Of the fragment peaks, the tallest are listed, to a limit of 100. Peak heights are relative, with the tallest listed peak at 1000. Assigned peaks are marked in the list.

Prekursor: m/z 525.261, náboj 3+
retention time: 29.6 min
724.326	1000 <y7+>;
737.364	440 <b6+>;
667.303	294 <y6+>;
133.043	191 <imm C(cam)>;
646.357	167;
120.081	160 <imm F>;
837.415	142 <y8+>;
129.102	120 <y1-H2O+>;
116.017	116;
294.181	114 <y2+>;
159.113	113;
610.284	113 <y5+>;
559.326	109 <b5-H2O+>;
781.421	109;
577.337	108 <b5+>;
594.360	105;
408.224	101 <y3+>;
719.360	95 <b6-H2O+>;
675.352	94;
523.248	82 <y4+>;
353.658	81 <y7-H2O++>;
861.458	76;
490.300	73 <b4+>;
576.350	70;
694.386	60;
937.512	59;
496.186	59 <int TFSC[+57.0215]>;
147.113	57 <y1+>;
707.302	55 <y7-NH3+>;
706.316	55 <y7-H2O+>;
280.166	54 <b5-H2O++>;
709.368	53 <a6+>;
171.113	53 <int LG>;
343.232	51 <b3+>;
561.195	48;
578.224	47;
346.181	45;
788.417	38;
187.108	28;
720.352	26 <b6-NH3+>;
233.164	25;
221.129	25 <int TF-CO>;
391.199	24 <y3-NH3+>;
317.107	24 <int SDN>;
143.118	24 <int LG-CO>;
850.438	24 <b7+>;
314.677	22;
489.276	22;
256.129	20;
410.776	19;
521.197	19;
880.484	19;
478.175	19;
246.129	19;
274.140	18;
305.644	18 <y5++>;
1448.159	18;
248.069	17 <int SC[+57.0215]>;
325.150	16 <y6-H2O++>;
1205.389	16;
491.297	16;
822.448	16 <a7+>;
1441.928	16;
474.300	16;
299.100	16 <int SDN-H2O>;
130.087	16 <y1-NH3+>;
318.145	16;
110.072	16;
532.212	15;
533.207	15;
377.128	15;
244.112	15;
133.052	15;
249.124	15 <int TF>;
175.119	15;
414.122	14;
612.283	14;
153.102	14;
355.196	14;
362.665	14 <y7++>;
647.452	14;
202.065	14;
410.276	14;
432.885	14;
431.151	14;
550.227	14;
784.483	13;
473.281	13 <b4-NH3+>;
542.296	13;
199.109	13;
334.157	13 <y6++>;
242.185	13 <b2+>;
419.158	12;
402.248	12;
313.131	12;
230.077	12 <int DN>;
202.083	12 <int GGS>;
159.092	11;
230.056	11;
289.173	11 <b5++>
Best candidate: KLTFSC[+57.0215]LGGSDNFK (confidence 0.99)
Modifications: carbamidomethylation on C6 | Chemical formula: C69H108N18O22S | Bond coverage: 12 of 13 | Protein: Prostaglandin E synthase 3 (PTGES3, Q15185) | Position in protein: 35-48 | Organism: Homo sapiens | Order taken from the database: K1-L2

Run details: The sample was sourced from Homo sapiens. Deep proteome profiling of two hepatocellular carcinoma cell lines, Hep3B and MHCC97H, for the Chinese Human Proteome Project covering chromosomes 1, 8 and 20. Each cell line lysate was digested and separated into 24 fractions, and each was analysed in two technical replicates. The sample: run type: fraction series; strain: Hep3B; material: cells; health: hepatocellular carcinoma; method: Q Exactive, data-dependent LC-MS/MS; fraction: fraction 12. Fragmentation was done with HCD.